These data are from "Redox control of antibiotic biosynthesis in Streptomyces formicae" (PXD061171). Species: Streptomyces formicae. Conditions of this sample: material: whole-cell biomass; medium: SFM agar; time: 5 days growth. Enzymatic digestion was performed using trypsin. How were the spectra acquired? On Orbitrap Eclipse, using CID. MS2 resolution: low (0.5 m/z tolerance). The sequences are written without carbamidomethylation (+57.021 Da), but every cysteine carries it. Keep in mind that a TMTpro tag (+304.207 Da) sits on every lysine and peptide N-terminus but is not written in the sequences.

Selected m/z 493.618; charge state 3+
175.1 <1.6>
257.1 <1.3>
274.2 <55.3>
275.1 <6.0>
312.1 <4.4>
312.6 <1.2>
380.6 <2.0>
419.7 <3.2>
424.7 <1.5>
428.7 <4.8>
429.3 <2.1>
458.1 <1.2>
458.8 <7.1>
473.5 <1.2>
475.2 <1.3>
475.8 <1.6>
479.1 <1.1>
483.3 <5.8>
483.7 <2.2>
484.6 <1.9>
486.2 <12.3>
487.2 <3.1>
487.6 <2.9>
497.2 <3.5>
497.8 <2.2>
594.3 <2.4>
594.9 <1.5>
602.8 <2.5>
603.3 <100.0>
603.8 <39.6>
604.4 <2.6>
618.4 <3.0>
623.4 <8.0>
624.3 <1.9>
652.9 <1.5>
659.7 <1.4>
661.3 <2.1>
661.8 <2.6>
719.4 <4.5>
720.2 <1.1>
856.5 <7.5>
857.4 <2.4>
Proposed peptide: VTITHHPDVR [0.99]
PTMs: only the fixed ones
Molecular formula: C59[13C]7H108N18[15N]2O18
Calculated monoisotopic mass: 1477.8326 Da
Matched intensity: 70%
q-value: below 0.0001
Observed mass: 1477.832 Da
Identified fragments:
  274.2 y2
  486.2 y4
  623.4 y5
  312.1 y5^2+
  380.6 y6^2+
  618.4 b3
  719.4 b4
  856.5 b5
  428.7 b5^2+
  497.2 b6^2+
  603.3 b8^2+
  419.7 b5-18^2+
  594.3 b8-18^2+
  487.2 y4 isotope
  624.3 y5 isotope
  720.2 b4 isotope
  857.4 b5 isotope